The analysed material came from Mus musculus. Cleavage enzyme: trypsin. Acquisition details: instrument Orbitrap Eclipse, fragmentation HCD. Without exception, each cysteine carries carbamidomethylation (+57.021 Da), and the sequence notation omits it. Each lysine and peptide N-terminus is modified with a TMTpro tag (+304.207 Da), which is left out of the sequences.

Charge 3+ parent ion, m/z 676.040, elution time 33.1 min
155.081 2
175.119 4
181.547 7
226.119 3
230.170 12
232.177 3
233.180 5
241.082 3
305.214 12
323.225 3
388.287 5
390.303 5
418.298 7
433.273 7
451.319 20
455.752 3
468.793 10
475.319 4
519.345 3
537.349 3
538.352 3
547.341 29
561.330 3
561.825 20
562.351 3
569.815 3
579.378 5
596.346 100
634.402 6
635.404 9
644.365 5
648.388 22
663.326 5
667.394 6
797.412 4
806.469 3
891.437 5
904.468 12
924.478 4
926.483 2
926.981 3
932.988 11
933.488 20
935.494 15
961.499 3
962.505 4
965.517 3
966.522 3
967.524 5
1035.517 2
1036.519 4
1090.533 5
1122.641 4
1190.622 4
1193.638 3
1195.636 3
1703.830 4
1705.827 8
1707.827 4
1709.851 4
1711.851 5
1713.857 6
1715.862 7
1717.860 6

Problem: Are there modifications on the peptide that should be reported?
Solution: No, there is none to report.

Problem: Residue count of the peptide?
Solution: It contains 12 residues.

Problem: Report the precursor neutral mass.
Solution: The calculation (m/z − 1.00728) × 3 returns 2025.098 Da.

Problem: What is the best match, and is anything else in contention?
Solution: {"QQDLDGELRSEK": "99%"}

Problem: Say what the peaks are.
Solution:
y1 451.319
y3 667.394
y5++ 468.793
y7 1122.641
y7++ 561.825
b1 433.273
b2 561.330
b5 904.468
b7 1090.533
y2-H2O 562.351
y4-NH3 806.469
intact tag 305.214